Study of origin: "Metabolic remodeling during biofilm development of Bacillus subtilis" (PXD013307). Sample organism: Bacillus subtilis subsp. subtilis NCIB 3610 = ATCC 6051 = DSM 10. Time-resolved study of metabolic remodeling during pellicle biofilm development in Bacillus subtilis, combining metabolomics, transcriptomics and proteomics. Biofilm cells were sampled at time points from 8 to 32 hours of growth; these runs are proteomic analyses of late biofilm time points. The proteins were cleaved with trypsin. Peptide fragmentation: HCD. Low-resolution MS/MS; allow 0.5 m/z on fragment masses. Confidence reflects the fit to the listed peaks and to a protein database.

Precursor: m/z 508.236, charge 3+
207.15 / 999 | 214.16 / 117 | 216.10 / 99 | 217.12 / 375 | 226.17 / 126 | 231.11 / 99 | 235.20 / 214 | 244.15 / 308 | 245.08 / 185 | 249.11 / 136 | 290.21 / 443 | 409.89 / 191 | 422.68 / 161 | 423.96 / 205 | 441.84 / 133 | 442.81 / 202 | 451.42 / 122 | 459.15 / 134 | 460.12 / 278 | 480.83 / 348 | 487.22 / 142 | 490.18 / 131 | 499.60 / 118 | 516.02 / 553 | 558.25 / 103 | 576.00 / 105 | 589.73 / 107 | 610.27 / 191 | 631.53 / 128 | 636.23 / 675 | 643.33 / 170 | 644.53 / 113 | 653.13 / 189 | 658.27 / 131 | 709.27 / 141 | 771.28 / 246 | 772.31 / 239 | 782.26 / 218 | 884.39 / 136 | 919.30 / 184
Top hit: SFQIQHETFDDR (0.90)
Mods: none
Calculated mass: 1521.6848 Da
Matched intensity: 34%
Bond coverage: 5 of 11
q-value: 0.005
Source protein: NDP-glycosyltransferase YjiC (yjiC, O34539)
Position in protein: 185-196
Precursor neutral mass: 1521.686 Da
Assigned peaks: a(2) at 207.15; b(2)-18 at 217.12; b(2) at 235.20; y(2) at 290.21; b(4)-17 at 459.15; y(7)^2 at 460.12; y(5) at 653.13; y(6) at 782.26; y(7) at 919.30